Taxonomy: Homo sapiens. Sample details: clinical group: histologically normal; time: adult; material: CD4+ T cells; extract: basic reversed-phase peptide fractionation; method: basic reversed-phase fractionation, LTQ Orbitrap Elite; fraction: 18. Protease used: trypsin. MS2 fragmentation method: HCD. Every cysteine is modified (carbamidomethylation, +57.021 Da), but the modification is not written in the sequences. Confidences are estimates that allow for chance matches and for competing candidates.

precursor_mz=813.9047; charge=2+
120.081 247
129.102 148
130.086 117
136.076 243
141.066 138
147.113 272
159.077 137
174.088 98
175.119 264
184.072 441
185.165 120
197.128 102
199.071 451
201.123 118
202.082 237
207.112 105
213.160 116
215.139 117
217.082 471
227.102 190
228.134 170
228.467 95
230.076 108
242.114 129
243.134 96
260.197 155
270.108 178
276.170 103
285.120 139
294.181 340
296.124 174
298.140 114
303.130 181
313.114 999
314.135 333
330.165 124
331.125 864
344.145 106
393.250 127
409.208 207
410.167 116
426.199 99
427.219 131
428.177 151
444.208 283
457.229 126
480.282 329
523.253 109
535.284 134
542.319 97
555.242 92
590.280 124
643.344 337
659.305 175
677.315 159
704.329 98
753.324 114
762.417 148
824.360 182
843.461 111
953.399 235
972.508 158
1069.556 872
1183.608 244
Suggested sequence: (carb)-ASELNPESIYSVFK (confident, 99%)
PTMs: carbamylation on the N-terminus
Molecular formula: C73H111N17O25
Monoisotopic mass: 1625.7937 Da
Mass error: +0.7 ppm
Explained intensity: 73%
Bonds covered: 11 of 13
Organism: Homo sapiens
Observed mass: 1625.795 Da
Stretches of unproven order: A1-S2, S8-I9
Fragment matches: 313.114 (b3-H2O), 1069.556 (y9), 331.125 (b3), 217.082 (int. SE), 199.071 (int. SE-H2O), 184.072 (b2-H2O), 294.181 (y2), 643.344 (y5), 314.135 (int. PES), 480.282 (y4), 444.208 (b4), 147.113 (y1), 120.081 (imm. F), 1183.608 (y10), 136.076 (imm. Y), 202.082 (b2), 227.102 (int. PE), 303.130 (a3), 296.124 (int. PES-H2O), 228.134 (int. LN), 677.315 (int. PESIYS), 972.508 (y8), 428.177 (int. NPES), 129.102 (y1-H2O), 535.284 (y9++), 427.219 (int. PESI), 393.250 (y3), 330.165 (int. SEL), 590.280 (int. PESIY), 201.123 (int. SI), 215.139 (int. EL-CO), 130.086 (y1-NH3), 843.461 (y7), 276.170 (y2-H2O), 426.199 (b4-H2O), 174.088 (a2), 243.134 (int. EL)